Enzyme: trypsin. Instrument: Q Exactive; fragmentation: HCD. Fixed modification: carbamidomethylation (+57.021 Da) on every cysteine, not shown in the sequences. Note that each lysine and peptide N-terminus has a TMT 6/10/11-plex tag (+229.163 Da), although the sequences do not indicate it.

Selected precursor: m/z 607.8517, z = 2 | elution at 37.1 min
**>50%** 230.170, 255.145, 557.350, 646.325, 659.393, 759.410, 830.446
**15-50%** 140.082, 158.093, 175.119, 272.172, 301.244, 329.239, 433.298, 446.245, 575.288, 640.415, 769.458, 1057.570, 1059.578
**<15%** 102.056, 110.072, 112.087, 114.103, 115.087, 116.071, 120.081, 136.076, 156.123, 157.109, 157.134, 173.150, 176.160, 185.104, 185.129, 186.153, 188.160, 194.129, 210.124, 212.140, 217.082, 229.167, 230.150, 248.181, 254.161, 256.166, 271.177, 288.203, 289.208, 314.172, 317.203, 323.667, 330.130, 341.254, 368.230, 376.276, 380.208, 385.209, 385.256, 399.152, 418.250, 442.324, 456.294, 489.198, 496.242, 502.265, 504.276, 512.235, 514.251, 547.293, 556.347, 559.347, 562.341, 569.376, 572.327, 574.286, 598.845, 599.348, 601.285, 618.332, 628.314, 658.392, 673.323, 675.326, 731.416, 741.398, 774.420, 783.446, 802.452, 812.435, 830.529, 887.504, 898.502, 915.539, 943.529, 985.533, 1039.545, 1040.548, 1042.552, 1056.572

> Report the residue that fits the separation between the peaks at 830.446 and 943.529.
Here the gap is 113.083, a match for leucine or isoleucine (L/I) with its residue mass of 113.084.

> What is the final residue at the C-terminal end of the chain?
Arginine (R).

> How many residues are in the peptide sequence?
A total of 9 residues.

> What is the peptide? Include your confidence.
SEEALALPR (very high, 99%)

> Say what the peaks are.
mz,ion
175.119,y1
272.172,y2
385.256,y3
456.294,y4
569.376,y5
640.415,y6
769.458,y7
898.502,y8
317.203,b1
446.245,b2
575.288,b3
646.325,b4
759.410,b5
830.446,b6
943.529,b7
157.109,y1-18
158.093,y1-17
254.161,y2-18
255.145,y2-17
368.230,y3-17
628.314,b4-18
741.398,b5-18
812.435,b6-18
289.208,a1
418.250,a2
547.293,a3
618.332,a4
731.416,a5
802.452,a6
915.539,a7
598.845,prec-18(2+)
157.134,internal AL-28
185.129,internal AL
256.166,internal ALA
314.172,internal EAL
330.130,internal EEA
385.209,internal EALA
102.056,imm E
112.087,imm R-17
230.170,whole tag
599.348,prec-18(2+) 13C
Probably co-isolated: VLDPEGK, charge 2, m/z 608.37; its peaks: y1 376.276, y2 433.298, b2 442.324, b3 557.350, y3 562.341, y4 659.393, y5 774.420, b5 783.446, y6 887.504